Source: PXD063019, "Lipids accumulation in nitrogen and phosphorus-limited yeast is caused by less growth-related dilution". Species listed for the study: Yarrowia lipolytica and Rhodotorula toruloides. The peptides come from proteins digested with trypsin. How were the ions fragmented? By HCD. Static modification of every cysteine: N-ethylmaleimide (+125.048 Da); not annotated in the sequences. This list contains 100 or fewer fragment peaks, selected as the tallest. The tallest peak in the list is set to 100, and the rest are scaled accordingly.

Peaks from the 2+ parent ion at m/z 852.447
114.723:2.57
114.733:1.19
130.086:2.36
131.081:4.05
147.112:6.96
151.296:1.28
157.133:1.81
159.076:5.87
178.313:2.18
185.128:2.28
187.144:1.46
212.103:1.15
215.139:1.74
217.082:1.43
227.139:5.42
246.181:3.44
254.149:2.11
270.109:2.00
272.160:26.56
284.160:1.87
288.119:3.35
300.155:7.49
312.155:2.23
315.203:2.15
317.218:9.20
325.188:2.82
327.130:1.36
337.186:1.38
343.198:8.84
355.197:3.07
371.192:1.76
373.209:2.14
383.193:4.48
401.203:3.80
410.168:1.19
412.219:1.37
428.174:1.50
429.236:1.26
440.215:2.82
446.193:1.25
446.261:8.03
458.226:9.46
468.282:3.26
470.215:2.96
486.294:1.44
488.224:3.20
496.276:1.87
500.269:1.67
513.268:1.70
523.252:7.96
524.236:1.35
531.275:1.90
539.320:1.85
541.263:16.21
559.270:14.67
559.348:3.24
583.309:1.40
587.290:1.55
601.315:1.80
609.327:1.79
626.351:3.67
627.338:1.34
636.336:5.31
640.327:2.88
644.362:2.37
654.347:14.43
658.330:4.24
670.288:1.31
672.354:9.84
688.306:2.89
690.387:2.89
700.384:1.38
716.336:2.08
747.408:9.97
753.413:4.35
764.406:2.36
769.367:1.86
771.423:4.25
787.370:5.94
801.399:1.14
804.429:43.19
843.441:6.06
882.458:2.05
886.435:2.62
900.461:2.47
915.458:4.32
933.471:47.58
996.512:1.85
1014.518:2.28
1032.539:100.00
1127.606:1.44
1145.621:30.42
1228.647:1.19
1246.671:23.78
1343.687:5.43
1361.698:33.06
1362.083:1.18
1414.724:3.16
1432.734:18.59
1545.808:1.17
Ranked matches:
1) SALADTIVEGGMLEAVK (99%)
Modifications: none
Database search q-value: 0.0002
Measured neutral mass: 1702.879 Da
Residues the ladder does not order: S1-A2
Peaks accounted for: 147.11 y(1) | 246.18 y(2) | 317.22 y(3) | 446.26 y(4) | 559.35 y(5) | 690.39 y(6) | 747.41 y(7) | 804.43 y(8) | 933.47 y(9) | 1032.54 y(10) | 1145.62 y(11) | 1246.67 y(12) | 1361.70 y(13) | 1432.73 y(14) | 1545.81 y(15) | 159.08 b(2) | 272.16 b(3) | 343.20 b(4) | 458.23 b(5) | 559.27 b(6) | 672.35 b(7) | 771.42 b(8) | 900.46 b(9) | 1014.52 b(11) | 130.09 y(1)-17 | 429.24 y(4)-17 | 915.46 y(9)-18 | 1127.61 y(11)-18 | 1228.65 y(12)-18 | 1343.69 y(13)-18 | 1414.72 y(14)-18 | 764.41 y(15)-18^2+ | 254.15 b(3)-18 | 325.19 b(4)-18 | 440.22 b(5)-18 | 541.26 b(6)-18 | 654.35 b(7)-18 | 753.41 b(8)-18 | 882.46 b(9)-18 | 131.08 a(2) | 315.20 a(4) | 531.28 a(6) | 644.36 a(7) | 843.44 precursor-18^2+ | 157.13 internal AL-28 | 185.13 internal AL | 187.14 internal TI-28 | 215.14 internal TI | 217.08 internal DT | 270.11 internal ADT-18 | 288.12 internal ADT | 300.16 internal LAD | 371.19 internal ALAD | 401.20 internal LADT